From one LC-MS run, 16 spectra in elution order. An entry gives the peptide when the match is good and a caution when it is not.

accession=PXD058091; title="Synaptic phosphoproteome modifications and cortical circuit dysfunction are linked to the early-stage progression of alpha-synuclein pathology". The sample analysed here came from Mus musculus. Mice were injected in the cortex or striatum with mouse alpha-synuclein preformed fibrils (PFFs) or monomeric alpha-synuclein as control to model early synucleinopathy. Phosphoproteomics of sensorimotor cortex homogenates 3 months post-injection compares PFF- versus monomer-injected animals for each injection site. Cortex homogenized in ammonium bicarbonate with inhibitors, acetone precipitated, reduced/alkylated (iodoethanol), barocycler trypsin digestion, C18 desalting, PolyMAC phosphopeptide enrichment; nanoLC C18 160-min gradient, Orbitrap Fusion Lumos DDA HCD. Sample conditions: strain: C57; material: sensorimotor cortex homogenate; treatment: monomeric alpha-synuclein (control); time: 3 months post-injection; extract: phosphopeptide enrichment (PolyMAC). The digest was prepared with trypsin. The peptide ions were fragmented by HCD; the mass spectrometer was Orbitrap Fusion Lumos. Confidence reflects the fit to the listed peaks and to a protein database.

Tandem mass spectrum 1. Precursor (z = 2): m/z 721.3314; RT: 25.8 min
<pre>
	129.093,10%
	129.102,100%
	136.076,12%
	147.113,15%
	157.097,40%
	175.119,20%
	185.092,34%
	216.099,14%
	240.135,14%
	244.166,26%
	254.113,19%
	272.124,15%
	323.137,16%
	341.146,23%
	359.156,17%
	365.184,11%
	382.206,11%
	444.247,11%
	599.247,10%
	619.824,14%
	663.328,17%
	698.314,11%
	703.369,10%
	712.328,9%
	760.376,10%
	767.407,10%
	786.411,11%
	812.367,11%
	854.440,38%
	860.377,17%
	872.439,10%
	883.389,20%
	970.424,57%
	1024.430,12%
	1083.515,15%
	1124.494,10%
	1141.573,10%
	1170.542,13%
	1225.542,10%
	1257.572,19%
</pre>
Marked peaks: 129.102 -> y1-H2O, 147.113 -> y1, 157.097 -> a2, 185.092 -> b2, 244.166 -> y2, 254.113 -> b3-H2O, 272.124 -> b3, 341.146 -> b4-H2O, 359.156 -> b4, 599.247 -> y5, 698.314 -> y6, 712.328 -> prec-H2O 2+, 872.439 -> y9-H3PO4, 883.389 -> y8, 970.424 -> y9, 1083.515 -> y10, 1170.542 -> y11, 1257.572 -> y12
Interpretation: SPSSLSANVTSS[Phospho]PK
Certainty: moderate
Alternative assignments: SPSSLSANVTS[Phospho]SPK, very low; SPSSLSANVT[Phospho]SSPK, very low
Protein's organism: Mus musculus

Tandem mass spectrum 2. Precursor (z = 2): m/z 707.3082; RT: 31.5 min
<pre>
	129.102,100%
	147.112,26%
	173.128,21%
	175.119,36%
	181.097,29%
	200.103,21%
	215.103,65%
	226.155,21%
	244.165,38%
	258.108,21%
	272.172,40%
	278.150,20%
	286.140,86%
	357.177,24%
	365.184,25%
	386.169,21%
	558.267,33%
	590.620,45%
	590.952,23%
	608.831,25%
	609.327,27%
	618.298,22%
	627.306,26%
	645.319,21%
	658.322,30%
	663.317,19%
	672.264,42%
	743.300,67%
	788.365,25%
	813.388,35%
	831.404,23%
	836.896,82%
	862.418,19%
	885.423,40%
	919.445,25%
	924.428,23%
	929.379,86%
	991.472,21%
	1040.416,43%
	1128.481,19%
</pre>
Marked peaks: 129.102 -> y1-H2O, 147.112 -> y1, 200.103 -> int. AQ, 215.103 -> b2, 226.155 -> y2-H2O, 244.165 -> y2, 258.108 -> int. DAA, 286.140 -> b3, 357.177 -> b4, 386.169 -> int. DAAQ, 645.319 -> y7-H3PO4, 658.322 -> prec-H3PO4 2+, 672.264 -> y6, 743.300 -> y7, 831.404 -> y8-H3PO4, 929.379 -> y8, 1040.416 -> y9-NH3, 1128.481 -> y10
Interpretation: VDAAQWASSSS[Phospho]PK
Certainty: moderate
Alternative assignments: VDAAQWASSS[Phospho]SPK, very low; VDAAQWASS[Phospho]SSPK, very low
Protein's organism: Mus musculus

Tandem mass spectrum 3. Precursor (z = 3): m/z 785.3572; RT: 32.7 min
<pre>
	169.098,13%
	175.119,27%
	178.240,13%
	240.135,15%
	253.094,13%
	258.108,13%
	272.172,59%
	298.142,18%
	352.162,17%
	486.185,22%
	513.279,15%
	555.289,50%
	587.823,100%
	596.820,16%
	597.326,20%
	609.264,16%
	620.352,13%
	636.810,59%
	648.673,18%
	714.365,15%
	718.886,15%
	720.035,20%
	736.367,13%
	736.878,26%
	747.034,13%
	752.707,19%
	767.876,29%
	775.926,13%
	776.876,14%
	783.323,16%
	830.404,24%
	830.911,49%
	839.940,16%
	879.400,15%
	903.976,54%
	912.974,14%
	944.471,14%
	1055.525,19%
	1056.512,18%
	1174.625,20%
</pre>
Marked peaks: 175.119 -> y1, 272.172 -> y2, 352.162 -> b3, 513.279 -> y10-H3PO4 2+, 609.264 -> b6, 752.707 -> prec-H3PO4 3+, 767.876 -> y14-H3PO4 2+
Interpretation: VDHGAEIITQS[Phospho]PSRSS[Phospho]VASPR
Certainty: very low
Alternative assignments: VDHGAEIITQS[Phospho]PS[Phospho]RSSVASPR, very low; VDHGAEIITQS[Phospho]PSRS[Phospho]SVASPR, very low; VDHGAEIITQS[Phospho]PSRSSVAS[Phospho]PR, very low

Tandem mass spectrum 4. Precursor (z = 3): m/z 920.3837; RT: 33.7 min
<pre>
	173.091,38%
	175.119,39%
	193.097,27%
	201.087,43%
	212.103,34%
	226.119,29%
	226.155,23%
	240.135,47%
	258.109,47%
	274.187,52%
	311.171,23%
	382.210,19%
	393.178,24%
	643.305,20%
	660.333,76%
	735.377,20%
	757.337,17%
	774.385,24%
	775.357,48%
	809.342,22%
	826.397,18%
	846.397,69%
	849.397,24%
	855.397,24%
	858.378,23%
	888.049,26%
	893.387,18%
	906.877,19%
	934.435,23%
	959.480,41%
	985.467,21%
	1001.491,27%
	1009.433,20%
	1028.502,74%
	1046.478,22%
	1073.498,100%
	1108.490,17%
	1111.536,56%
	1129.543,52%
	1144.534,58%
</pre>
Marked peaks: 173.091 -> a2, 175.119 -> y1, 201.087 -> b2, 258.109 -> b3, 274.187 -> y2, 643.305 -> y5-NH3, 660.333 -> y5, 775.357 -> y6, 846.397 -> y7, 959.480 -> y8, 1028.502 -> y9-H3PO4, 1108.490 -> b10, 1129.543 -> y10-H3PO4
Interpretation: AEGYEKTDDVS[Phospho]EKTS[Phospho]LADQEEVR
Certainty: moderate
Alternative assignments: AEGYEKT[Phospho]DDVSEKTS[Phospho]LADQEEVR, very low
Protein's organism: Mus musculus

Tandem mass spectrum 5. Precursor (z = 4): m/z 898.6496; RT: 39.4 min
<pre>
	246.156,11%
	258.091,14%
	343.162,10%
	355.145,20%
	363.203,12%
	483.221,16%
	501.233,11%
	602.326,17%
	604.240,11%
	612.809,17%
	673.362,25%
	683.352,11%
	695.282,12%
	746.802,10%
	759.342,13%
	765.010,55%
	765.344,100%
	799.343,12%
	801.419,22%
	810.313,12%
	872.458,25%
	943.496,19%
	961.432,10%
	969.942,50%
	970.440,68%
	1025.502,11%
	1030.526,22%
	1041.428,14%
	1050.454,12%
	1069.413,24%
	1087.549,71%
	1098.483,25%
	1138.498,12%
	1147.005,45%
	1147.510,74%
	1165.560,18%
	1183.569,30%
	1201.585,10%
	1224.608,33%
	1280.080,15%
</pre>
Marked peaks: 258.091 -> int. PC[Carbamidomethyl], 343.162 -> b4, 355.145 -> int. PPC[Carbamidomethyl], 363.203 -> int. PPPA, 483.221 -> b6-H2O, 501.233 -> b6, 602.326 -> y6, 612.809 -> y13 2+, 673.362 -> y7, 695.282 -> int. PPC[Carbamidomethyl]PQD, 765.010 -> y22 3+, 765.344 -> y22 3+ M+1, 801.419 -> y8, 872.458 -> y9, 943.496 -> y10, 961.432 -> y19-NH3 2+, 969.942 -> y19 2+, 970.440 -> y19 2+ M+1, 1030.526 -> y11, 1087.549 -> y12, 1098.483 -> y21 2+, 1138.498 -> y22-NH3 2+, 1147.005 -> y22 2+, 1147.510 -> y22 2+ M+1, 1201.585 -> b14-H3PO4, 1224.608 -> y13
Interpretation: GTPSGTPATS[Phospho]PPPAPPC[Carbamidomethyl]PQDDC[Carbamidomethyl]VHGSAAQASATAPR
Certainty: moderate
Alternative assignments: GTPSGTPAT[Phospho]SPPPAPPC[Carbamidomethyl]PQDDC[Carbamidomethyl]VHGSAAQASATAPR, very low
Protein's organism: Mus musculus

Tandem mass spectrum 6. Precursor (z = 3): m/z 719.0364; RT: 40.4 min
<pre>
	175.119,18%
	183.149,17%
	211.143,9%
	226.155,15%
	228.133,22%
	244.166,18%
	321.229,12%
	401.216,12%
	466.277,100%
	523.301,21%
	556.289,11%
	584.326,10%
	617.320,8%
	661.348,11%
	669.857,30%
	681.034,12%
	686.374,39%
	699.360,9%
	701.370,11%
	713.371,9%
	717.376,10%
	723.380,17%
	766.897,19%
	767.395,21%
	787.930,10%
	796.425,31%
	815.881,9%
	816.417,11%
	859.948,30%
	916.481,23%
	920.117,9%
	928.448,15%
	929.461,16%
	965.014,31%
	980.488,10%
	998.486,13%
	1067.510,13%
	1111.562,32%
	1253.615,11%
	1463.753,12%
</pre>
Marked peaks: 175.119 -> y1, 183.149 -> int. PL-CO, 211.143 -> int. PL, 226.155 -> b2, 321.229 -> b3-H2O, 466.277 -> y4, 523.301 -> y10-H3PO4 2+, 661.348 -> b13-NH3 2+, 686.374 -> prec-H3PO4 3+, 713.371 -> prec-NH3 3+, 723.380 -> y14-H3PO4 2+, 766.897 -> y15-H3PO4 2+, 767.395 -> y15-H3PO4 2+ M+1, 796.425 -> b16-H3PO4 2+, 815.881 -> y15 2+, 816.417 -> y16-H3PO4 2+, 859.948 -> y17-H3PO4 2+, 916.481 -> y18-H3PO4 2+, 965.014 -> y19-H3PO4 2+
Interpretation: KPLSVSPSTDGLRSPS[Phospho]PPPR
Certainty: moderate
Alternative assignments: KPLSVSPSTDGLRS[Phospho]PSPPPR, very low

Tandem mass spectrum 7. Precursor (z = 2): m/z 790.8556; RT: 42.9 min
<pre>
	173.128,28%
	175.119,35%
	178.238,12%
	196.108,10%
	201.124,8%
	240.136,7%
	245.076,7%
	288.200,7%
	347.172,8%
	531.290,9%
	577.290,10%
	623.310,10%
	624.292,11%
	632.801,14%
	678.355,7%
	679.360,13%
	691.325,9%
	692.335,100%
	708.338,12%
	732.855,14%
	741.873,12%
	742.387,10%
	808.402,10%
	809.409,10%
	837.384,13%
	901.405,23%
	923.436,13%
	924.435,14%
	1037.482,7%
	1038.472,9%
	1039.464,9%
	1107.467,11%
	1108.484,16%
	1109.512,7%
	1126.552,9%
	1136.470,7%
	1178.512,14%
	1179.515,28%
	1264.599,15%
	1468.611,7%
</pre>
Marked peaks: 173.128 -> a2, 175.119 -> y1, 201.124 -> b2, 347.172 -> y3, 623.310 -> y5, 741.873 -> prec-H3PO4 2+, 901.405 -> y7, 1109.512 -> y9-NH3, 1126.552 -> y9
Interpretation: SISS[Phospho]PKYDYLGDR
Certainty: moderate
Alternative assignments: SIS[Phospho]SPKYDYLGDR, very low; S[Phospho]ISSPKYDYLGDR, very low
Protein's organism: Mus musculus

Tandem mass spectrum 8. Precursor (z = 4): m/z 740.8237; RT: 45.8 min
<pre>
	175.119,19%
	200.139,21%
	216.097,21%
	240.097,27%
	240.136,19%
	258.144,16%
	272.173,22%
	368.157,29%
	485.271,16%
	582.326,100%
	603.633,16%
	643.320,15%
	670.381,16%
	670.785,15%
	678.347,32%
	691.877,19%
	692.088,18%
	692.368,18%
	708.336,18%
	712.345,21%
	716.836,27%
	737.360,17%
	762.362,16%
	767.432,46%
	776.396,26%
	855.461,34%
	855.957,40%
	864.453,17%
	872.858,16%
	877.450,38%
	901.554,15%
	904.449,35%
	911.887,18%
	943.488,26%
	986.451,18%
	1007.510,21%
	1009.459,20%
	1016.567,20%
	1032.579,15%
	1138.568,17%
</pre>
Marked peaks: 240.136 -> b2-H2O, 258.144 -> b2, 485.271 -> y5, 582.326 -> y6, 670.785 -> b11 2+, 776.396 -> y8, 872.858 -> b15-H3PO4 2+, 877.450 -> y9
Interpretation: KESLS[Phospho]ESRDLDGS[Phospho]YDQLTGHPPGPSK
Certainty: very low
Alternative assignments: KESLSES[Phospho]RDLDGS[Phospho]YDQLTGHPPGPSK, very low; KES[Phospho]LSESRDLDGS[Phospho]YDQLTGHPPGPSK, very low; KESLS[Phospho]ESRDLDGSY[Phospho]DQLTGHPPGPSK, very low

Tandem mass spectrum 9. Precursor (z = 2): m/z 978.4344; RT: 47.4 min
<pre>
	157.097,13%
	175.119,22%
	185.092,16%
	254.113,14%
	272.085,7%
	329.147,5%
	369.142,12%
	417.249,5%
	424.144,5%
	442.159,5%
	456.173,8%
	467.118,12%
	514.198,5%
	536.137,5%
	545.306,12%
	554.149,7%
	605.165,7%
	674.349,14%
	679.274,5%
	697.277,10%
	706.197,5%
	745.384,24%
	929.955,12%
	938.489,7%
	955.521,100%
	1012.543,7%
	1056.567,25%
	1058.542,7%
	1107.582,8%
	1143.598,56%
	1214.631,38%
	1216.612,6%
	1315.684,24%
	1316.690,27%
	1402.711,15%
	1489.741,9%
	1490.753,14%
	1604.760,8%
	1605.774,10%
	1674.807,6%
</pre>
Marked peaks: 157.097 -> a2, 175.119 -> y1, 185.092 -> b2, 254.113 -> b3-H3PO4, 329.147 -> int. AEQ, 369.142 -> b4-H3PO4, 417.249 -> y3, 456.173 -> b5-H3PO4, 467.118 -> b4, 536.137 -> b5-H2O, 545.306 -> y4, 554.149 -> b5, 674.349 -> y5, 745.384 -> y6, 938.489 -> y8-NH3, 955.521 -> y8, 1056.567 -> y9, 1143.598 -> y10, 1214.631 -> y11, 1315.684 -> y12, 1316.690 -> y12 M+1, 1402.711 -> y13, 1489.741 -> y14, 1490.753 -> y14 M+1, 1604.760 -> y15, 1605.774 -> y15 M+1
Interpretation: SPS[Phospho]DSSTASTPIAEQIER
Certainty: high
Alternative assignments: S[Phospho]PSDSSTASTPIAEQIER, very low
PTMs: phosphorylation on S3
Monoisotopic mass: 1954.8521 Da
Backbone bonds with an ion: 14 of 17
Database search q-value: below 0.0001
Protein's organism: Mus musculus

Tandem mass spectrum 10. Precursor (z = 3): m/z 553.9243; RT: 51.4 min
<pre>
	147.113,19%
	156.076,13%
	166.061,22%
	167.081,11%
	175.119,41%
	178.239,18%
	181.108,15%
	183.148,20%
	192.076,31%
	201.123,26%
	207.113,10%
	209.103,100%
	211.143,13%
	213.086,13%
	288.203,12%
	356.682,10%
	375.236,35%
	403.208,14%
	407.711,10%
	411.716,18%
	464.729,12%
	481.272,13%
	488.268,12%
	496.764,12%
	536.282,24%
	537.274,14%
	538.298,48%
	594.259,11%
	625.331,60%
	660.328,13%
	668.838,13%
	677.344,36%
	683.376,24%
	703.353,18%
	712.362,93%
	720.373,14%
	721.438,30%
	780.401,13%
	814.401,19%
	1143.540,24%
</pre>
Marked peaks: 175.119 -> y1, 181.108 -> a2, 183.148 -> int. PL-CO, 201.123 -> int. LS, 209.103 -> b2, 211.143 -> int. PL, 288.203 -> y2, 356.682 -> y6 2+, 375.236 -> y3, 464.729 -> y8-H3PO4 2+, 538.298 -> y4, 625.331 -> y5, 677.344 -> y12-H3PO4 2+, 703.353 -> b7-H3PO4, 712.362 -> y6, 1143.540 -> y10-H3PO4
Interpretation: AHPLSQS[Phospho]FSSYSIR
Certainty: moderate
Alternative assignments: AHPLS[Phospho]QSFSSYSIR, very low
Protein's organism: Mus musculus

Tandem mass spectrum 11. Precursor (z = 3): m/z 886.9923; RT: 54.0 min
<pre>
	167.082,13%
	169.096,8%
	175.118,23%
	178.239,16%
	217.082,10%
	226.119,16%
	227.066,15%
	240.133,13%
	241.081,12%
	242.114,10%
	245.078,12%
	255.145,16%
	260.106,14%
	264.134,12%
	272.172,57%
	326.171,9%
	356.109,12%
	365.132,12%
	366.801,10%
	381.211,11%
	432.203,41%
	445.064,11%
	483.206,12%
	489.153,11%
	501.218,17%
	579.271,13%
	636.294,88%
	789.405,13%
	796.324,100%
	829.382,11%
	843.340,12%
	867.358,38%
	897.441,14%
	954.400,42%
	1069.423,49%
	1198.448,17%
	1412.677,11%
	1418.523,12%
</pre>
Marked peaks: 175.118 -> y1, 217.082 -> int. ED-CO, 227.066 -> int. ED-H2O, 242.114 -> int. GPS, 245.078 -> int. ED, 255.145 -> y2-NH3, 260.106 -> b2, 272.172 -> y2, 432.203 -> y3, 483.206 -> b5-H2O, 501.218 -> b5, 579.271 -> y4, 636.294 -> y5, 796.324 -> y6, 867.358 -> y7, 954.400 -> y8, 1069.423 -> y9, 1198.448 -> y10
Interpretation: VC[Carbamidomethyl]GPSSS[Phospho]FGEEDEEDSAC[Carbamidomethyl]GFC[Carbamidomethyl]PR
Certainty: very low
Alternative assignments: VC[Carbamidomethyl]GPS[Phospho]SSFGEEDEEDSAC[Carbamidomethyl]GFC[Carbamidomethyl]PR, very low; VC[Carbamidomethyl]GPSS[Phospho]SFGEEDEEDSAC[Carbamidomethyl]GFC[Carbamidomethyl]PR, very low
Protein's organism: Mus musculus

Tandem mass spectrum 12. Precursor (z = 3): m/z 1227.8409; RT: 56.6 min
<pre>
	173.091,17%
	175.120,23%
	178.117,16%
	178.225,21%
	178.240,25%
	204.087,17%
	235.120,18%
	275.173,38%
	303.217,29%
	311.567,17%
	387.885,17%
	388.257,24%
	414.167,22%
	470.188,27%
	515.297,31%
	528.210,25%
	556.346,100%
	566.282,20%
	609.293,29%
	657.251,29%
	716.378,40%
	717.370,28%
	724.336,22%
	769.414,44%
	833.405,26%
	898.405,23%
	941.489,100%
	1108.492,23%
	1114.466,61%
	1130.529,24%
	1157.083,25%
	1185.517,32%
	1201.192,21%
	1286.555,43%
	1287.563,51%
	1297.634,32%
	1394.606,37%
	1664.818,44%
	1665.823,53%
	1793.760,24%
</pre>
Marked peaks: 173.091 -> b2, 175.120 -> y1, 609.293 -> y5, 724.336 -> y6, 898.405 -> y8, 1114.466 -> y10, 1185.517 -> y11, 1286.555 -> y12, 1287.563 -> y12 M+1, 1394.606 -> b13
Interpretation: TAAKS[Phospho]PDLSNQNSDQANEEWETASESSDFASER
Certainty: moderate
Alternative assignments: TAAKSPDLS[Phospho]NQNSDQANEEWETASESSDFASER, very low

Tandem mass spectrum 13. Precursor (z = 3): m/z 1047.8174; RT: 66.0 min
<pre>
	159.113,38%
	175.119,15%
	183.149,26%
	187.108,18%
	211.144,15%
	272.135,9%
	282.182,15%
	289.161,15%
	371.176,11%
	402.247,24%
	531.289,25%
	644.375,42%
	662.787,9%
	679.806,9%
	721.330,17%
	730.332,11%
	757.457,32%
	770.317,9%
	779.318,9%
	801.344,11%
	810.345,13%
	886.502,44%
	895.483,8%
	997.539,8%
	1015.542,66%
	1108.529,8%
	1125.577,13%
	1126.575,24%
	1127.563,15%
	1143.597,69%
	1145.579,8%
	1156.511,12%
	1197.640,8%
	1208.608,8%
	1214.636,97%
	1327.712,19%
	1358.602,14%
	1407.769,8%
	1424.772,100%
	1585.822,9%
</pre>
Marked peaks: 159.113 -> a2, 175.119 -> y1, 183.149 -> int. PL-CO, 187.108 -> b2, 211.144 -> int. PL, 272.135 -> y2-NH3, 282.182 -> int. PLA, 289.161 -> y2, 371.176 -> int. C[Carbamidomethyl]PL, 402.247 -> y3, 531.289 -> y4, 644.375 -> y5, 679.806 -> b13-H3PO4 2+, 730.332 -> b14-H3PO4 2+, 757.457 -> y6, 770.317 -> b14-H2O 2+, 779.318 -> b14 2+, 810.345 -> b15-H3PO4 2+, 886.502 -> y7, 997.539 -> y8-H2O, 1015.542 -> y8, 1125.577 -> y9-H2O, 1126.575 -> y9-NH3, 1143.597 -> y9, 1214.636 -> y10, 1327.712 -> y11, 1358.602 -> b13-H3PO4, 1424.772 -> y12
Interpretation: SVVNS[Phospho]PHHSTQSDTC[Carbamidomethyl]PLAQEEILEINR
Certainty: moderate
Alternative assignments: SVVNSPHHS[Phospho]TQSDTC[Carbamidomethyl]PLAQEEILEINR, very low
Protein's organism: Mus musculus

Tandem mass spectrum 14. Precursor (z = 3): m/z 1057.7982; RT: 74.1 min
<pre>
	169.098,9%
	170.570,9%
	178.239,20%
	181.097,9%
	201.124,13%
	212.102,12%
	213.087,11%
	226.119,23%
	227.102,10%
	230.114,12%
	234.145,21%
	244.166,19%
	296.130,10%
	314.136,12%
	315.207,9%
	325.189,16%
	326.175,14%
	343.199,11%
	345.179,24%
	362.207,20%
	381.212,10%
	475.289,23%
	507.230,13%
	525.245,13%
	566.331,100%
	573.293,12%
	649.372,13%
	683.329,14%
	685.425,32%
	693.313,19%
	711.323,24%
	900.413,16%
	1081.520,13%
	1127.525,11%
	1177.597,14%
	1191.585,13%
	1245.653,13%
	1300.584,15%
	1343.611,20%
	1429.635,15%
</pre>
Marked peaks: 234.145 -> y2, 314.136 -> int. PDT, 326.175 -> int. PEV, 345.179 -> y3-NH3, 362.207 -> y3, 475.289 -> y4, 507.230 -> b5-H2O, 525.245 -> b5, 683.329 -> a6, 685.425 -> y6, 693.313 -> b6-H2O, 711.323 -> b6, 1191.585 -> y10-NH3, 1429.635 -> y24-H2O 2+
Interpretation: GHTQTWPDTSS[Phospho]PEVMQTQVES[Phospho]PLLQSK
Certainty: low
Alternative assignments: GHTQTWPDTS[Phospho]SPEVMQTQVES[Phospho]PLLQSK, very low; GHTQTWPDT[Phospho]SSPEVMQTQVES[Phospho]PLLQSK, very low; GHTQTWPDTSSPEVMQT[Phospho]QVES[Phospho]PLLQSK, very low
Protein's organism: Mus musculus

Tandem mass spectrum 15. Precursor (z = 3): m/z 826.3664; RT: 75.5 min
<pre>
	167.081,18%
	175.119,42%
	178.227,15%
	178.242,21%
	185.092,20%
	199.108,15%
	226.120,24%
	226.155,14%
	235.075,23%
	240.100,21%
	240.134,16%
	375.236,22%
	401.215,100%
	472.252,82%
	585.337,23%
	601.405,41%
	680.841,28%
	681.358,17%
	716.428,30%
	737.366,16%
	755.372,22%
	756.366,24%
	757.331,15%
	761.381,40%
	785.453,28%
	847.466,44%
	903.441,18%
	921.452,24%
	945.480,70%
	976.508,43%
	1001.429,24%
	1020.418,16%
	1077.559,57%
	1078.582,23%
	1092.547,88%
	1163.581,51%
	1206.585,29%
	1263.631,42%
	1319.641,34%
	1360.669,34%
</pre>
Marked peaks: 175.119 -> y1, 375.236 -> y3, 601.405 -> y5, 680.841 -> y12 2+, 716.428 -> y6, 755.372 -> b7-H3PO4, 847.466 -> y7, 976.508 -> y8, 1001.429 -> y17-NH3 2+, 1077.559 -> y9, 1206.585 -> y10, 1263.631 -> y11, 1360.669 -> y12
Interpretation: SRQSLNS[Phospho]PS[Phospho]PGETEMDLLVTR
Certainty: low
Alternative assignments: S[Phospho]RQSLNSPS[Phospho]PGETEMDLLVTR, very low; SRQS[Phospho]LNSPS[Phospho]PGETEMDLLVTR, very low

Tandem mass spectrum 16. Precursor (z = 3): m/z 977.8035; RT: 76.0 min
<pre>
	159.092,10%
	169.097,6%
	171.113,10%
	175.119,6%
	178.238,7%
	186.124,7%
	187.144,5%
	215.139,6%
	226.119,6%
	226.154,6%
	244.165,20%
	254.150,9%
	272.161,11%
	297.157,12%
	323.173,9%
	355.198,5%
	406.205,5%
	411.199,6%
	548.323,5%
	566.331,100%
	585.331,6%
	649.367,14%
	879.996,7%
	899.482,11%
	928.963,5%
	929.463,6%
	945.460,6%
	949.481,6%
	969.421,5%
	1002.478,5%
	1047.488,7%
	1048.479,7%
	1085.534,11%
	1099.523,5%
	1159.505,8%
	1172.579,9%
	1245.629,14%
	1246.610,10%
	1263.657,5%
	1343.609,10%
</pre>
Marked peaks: 159.092 -> immonium W, 169.097 -> int. PA, 171.113 -> b2, 186.124 -> int. GK, 187.144 -> int. TL-CO, 215.139 -> int. TL, 226.119 -> int. PQ, 226.154 -> y2-H2O, 244.165 -> y2, 254.150 -> b3-H2O, 272.161 -> b3, 297.157 -> int. PAQ, 323.173 -> int. PPQ, 355.198 -> y3-NH3, 411.199 -> int. PAQN, 566.331 -> y5, 585.331 -> b6, 649.367 -> y6-H3PO4, 899.482 -> b9, 949.481 -> y8-H3PO4, 1245.629 -> y11-H3PO4, 1343.609 -> y11
Interpretation: VATLAEGKEWSLESSPAQNWT[Phospho]PPQPK
Certainty: high
PTMs: phosphorylation on T21
Monoisotopic mass: 2930.3852 Da
Backbone bonds with an ion: 7 of 25
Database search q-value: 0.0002
Protein's organism: Mus musculus